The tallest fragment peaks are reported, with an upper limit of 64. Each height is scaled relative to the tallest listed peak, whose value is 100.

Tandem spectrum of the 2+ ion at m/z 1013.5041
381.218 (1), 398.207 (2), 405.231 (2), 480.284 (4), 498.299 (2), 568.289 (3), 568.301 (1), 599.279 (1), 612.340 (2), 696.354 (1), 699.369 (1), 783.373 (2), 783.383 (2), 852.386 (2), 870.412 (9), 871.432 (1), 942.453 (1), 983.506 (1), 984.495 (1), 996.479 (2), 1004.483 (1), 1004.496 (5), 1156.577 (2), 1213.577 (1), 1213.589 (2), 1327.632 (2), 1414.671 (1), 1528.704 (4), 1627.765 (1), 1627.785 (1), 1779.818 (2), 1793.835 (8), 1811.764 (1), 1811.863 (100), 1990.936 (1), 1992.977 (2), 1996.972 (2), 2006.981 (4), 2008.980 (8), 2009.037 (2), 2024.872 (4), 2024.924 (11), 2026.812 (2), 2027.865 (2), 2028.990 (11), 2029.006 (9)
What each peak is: 405.231 (y_3); 568.289 (y_4); 696.354 (y_5); 783.383 (y_6); 870.412 (y_7); 983.506 (y_8); 1213.589 (y_10); 1327.632 (y_11); 1414.671 (y_12); 1528.704 (y_13); 1627.765 (y_14); 1811.863 (y_16); 498.299 (b_5); 612.340 (b_6); 699.369 (b_7); 1156.577 (b_11); 852.386 (y_7-18); 1793.835 (y_16-18); 381.218 (b_4-18); 480.284 (b_5-18); 1004.496 (precursor-18(2+)); 398.207 (internal-PSVN); 599.279 (internal-PSVNSN)
Possible peptides:
1. TLPSVNSNTELSSQYMVR (0.99)
Mods: none | Formula: C85H140N24O31S | Matched intensity: 69% | Backbone bonds with an ion: 12 of 17 | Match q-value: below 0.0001 | Neutral mass: 2024.994 Da | Residues whose order the peaks leave open: T1-L2, P3-S4, T9-E10, M16-R18

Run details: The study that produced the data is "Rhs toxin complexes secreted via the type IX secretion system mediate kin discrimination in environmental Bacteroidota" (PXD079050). The origin of the sample is Chryseobacterium nematophagum. Sample conditions: material: culture supernatant (secreted proteins); time: overnight culture; extract: TCA precipitation. Protease for the digest: trypsin. The measurements were made on timsTOF HT.